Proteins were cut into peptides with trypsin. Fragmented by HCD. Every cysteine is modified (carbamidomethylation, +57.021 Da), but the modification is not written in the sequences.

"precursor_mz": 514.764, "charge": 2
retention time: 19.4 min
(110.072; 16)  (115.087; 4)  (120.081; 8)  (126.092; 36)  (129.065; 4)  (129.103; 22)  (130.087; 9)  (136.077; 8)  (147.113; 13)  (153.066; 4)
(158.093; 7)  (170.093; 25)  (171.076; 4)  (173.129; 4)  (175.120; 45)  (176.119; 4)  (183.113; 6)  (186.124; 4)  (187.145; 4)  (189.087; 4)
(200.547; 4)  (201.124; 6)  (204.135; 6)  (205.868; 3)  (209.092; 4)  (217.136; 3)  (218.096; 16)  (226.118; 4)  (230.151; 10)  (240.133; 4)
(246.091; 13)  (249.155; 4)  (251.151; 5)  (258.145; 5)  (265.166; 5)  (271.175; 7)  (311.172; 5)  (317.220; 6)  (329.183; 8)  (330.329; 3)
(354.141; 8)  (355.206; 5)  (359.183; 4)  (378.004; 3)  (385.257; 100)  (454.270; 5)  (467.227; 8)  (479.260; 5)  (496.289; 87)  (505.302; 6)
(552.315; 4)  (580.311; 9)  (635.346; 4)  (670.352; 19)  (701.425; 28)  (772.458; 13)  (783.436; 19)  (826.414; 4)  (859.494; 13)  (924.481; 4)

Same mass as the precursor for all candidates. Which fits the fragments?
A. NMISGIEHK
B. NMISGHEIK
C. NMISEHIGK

Which one? C, NMISEHIGK. Compare the matched b and y ions: 4 for A, 4 for B and 7 for C.

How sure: firm
Assignments: 147.11 (y1) | 204.14 (y2) | 317.22 (y3) | 454.27 (y4) | 670.35 (y6) | 783.44 (y7) | 246.09 (b2) | 129.10 (y1-H2O) | 130.09 (y1-NH3) | 186.12 (y2-H2O) | 218.10 (a2) | 110.07 (immonium H)